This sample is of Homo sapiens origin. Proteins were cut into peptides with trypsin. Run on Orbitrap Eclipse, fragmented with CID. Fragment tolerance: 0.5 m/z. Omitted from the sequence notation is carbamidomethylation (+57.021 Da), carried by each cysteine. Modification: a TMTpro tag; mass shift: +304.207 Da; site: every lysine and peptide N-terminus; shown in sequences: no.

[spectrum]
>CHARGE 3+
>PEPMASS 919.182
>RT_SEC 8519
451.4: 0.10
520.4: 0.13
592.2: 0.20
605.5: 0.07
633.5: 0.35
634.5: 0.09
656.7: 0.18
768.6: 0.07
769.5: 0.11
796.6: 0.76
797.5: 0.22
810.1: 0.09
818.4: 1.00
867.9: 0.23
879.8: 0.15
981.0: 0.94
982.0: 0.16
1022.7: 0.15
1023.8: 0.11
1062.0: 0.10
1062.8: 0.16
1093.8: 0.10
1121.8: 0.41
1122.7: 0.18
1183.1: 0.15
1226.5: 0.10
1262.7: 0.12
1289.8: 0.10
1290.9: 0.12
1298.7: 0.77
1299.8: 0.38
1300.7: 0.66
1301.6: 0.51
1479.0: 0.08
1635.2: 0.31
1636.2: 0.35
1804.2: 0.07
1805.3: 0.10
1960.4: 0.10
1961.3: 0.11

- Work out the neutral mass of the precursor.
  The value is 2754.524 Da, the product of (m/z − 1.00728) and 3.

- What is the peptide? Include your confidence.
  SQLYPEVPPEEFRPFLAK
Posterior probability: 99%

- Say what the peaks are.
  451.4: y1+; 520.4: b2+; 592.2: y7++; 605.5: a3+; 633.5: b3+; 634.5: b3+ isotope; 656.7: y8++; 768.6: a4+; 769.5: y10++; 796.6: b4+; 797.5: b4+ isotope; 818.4: y11++; 867.9: y12++; 879.8: y5+; 981.0: y14++; 1022.7: b6+; 1023.8: b6+ isotope; 1062.0: y15++; 1093.8: a7+; 1121.8: b7+; 1122.7: b7+ isotope; 1183.1: y17++ or y7+; 1635.2: y11+; 1636.2: y11+ isotope; 1960.4: y14+; 1961.3: y14+ isotope

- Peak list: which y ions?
  y1, y5, y7, y8, y10, y11, y12, y14 and y15.

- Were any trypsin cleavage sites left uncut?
  None.